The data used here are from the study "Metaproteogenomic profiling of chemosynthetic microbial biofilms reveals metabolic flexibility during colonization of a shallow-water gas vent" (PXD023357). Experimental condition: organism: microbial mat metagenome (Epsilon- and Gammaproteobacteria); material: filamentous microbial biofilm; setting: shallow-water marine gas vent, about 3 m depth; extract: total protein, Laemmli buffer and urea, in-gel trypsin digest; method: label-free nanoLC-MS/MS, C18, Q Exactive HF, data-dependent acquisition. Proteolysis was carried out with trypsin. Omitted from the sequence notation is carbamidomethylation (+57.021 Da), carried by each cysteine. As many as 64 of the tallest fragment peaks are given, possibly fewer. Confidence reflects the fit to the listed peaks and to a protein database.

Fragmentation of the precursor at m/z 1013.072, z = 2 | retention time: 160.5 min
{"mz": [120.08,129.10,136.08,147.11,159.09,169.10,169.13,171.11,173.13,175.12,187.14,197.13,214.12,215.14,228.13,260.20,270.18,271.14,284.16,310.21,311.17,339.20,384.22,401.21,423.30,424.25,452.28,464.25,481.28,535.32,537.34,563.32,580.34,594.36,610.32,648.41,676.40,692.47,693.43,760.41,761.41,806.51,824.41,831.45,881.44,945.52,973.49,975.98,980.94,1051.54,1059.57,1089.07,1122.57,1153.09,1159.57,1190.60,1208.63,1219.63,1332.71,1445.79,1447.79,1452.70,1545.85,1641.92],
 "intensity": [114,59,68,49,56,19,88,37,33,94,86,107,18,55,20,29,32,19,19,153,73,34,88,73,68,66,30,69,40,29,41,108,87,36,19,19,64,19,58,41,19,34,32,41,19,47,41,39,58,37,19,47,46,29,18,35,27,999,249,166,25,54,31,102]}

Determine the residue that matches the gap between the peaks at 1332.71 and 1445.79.
A difference of 113.08 is observed; it matches leucine or isoleucine (L/I), residue mass 113.08.

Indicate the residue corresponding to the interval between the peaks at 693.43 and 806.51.
The gap is 113.08, which matches leucine or isoleucine (L/I), residue mass 113.08.

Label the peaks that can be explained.
120.08: imm F, 169.10: int. PA, 169.13: int. PV-CO, 171.11: b2, 175.12: y1, 197.13: int. PV, 214.12: int. VN, 270.18: b3, 271.14: int. GVN, 310.21: int. PVL, 311.17: int. VNP, 339.20: int. LPAG, 384.22: b4, 423.30: int. PVLL, 424.25: int. NPVL, 464.25: b5-NH3, 481.28: b5, 563.32: b6-NH3, 580.34: b6, 610.32: y11^2, 676.40: b7-NH3, 693.43: b7, 806.51: b8, 1051.54: y9, 1122.57: y10, 1219.63: y11, 1332.71: y12, 1445.79: y13, 1641.92: y15

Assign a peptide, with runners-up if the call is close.
LGVNPVLLPAGEIFTSLER, 85%